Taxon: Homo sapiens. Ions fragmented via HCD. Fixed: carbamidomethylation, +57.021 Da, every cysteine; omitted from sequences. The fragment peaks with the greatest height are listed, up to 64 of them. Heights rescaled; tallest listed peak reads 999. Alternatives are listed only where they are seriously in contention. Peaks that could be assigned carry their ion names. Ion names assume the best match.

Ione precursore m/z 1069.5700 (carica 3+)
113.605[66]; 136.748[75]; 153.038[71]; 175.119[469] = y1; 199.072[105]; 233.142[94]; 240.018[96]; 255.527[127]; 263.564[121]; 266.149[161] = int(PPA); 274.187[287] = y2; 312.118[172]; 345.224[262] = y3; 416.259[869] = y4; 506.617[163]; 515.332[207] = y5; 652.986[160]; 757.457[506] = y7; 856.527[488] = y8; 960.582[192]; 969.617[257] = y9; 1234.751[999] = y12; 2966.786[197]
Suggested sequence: PHGPCVAPTPPVRVM(ox)ACEPPALVELVAAVR
Probability: 0.90
Lower-ranked matches: none found
Modifications: oxidation on M15 | Chemical formula: C141H232N40O39S3 | Calculated mass: 3205.6563 Da | Precursor error: +9.9 ppm | Bonds covered: 9 of 29 | Protein: Soluble scavenger receptor cysteine-rich domain-containing protein SSC5D (SSC5D, A1L4H1) | Protein positions: 1469-1498 | Species: Homo sapiens